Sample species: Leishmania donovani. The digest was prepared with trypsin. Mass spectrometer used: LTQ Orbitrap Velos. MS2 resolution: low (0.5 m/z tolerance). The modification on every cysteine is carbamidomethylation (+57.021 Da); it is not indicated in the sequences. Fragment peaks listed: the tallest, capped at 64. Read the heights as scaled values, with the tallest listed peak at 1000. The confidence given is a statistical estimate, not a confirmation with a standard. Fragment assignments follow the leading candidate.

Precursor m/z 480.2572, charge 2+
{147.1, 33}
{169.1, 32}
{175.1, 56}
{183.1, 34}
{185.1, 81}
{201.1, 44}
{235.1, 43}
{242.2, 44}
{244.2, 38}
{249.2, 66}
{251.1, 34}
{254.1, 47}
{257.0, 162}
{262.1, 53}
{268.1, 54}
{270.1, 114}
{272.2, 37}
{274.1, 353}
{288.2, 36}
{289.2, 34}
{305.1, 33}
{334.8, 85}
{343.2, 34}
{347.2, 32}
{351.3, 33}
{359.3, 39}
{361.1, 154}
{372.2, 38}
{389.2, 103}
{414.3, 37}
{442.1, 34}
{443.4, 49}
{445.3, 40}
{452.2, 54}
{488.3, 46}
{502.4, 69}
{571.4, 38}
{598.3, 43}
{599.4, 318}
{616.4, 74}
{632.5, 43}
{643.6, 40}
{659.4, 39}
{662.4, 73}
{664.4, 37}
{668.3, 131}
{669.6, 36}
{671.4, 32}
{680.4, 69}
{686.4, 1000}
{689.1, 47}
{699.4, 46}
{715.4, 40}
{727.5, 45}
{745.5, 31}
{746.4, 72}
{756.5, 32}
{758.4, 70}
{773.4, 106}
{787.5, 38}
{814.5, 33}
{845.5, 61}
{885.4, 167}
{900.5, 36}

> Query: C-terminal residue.
K (lysine).

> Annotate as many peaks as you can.
147.1 y1 +K; 389.2 y3 +NQ; 599.4 y5 +PL; 686.4 y6 +S; 274.1 b2 +LC; 361.1 b3 +S; 571.4 b5 +PL; 372.2 y3-NH3; 334.8 y6-H2O(2+); 343.2 b3-H2O; 668.3 b6-NH3; 257.0 y2-H2O or b2-NH3

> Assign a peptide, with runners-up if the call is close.
#1 LCSPLNQK | 0.95